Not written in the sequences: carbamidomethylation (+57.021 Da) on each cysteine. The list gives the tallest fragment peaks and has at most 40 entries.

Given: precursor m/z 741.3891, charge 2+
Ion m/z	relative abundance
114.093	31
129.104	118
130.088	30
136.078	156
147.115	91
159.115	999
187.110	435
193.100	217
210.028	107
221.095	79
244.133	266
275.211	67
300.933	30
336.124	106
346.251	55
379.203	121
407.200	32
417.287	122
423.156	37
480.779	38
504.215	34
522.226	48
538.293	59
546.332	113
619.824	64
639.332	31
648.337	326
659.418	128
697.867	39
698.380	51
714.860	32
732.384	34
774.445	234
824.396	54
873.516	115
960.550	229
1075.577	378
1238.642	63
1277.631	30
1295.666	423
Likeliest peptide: SVGYDSVDIEAAKK
Posterior probability: 99%
Other candidates: nothing close
Theoretical neutral mass: 1480.7409 Da
Observed mass: 1480.764 Da
Order not fixed by the main ion series: none
Peak identities: 147.115 -> y1+, 275.211 -> y2+, 346.251 -> y3+, 417.287 -> y4+, 546.332 -> y5+, 659.418 -> y6+, 774.445 -> y7+, 873.516 -> y8+, 960.550 -> y9+, 480.779 -> y9++, 1075.577 -> y10+, 538.293 -> y10++, 1238.642 -> y11+, 619.824 -> y11++, 1295.666 -> y12+, 648.337 -> y12++, 697.867 -> y13++, 187.110 -> b2+, 244.133 -> b3+, 407.200 -> b4+, 522.226 -> b5+, 129.104 -> y1-H2O+, 130.088 -> y1-NH3+, 639.332 -> y12-H2O++, 504.215 -> b5-H2O+, 159.115 -> a2+, 379.203 -> a4+, 732.384 -> parent-H2O++, 193.100 -> internal-GY-CO, 221.095 -> internal-GY, 336.124 -> internal-GYD, 423.156 -> internal-GYDS, 136.078 -> immonium Y

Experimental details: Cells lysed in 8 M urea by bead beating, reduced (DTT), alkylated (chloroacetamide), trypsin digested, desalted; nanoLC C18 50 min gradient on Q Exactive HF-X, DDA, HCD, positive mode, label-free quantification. The sample: material: bacterial cells; medium: meat simulation medium; time: exponential growth phase. Proteins were subjected to digestion with trypsin. Acquisition details: instrument Q Exactive HF-X, fragmentation HCD.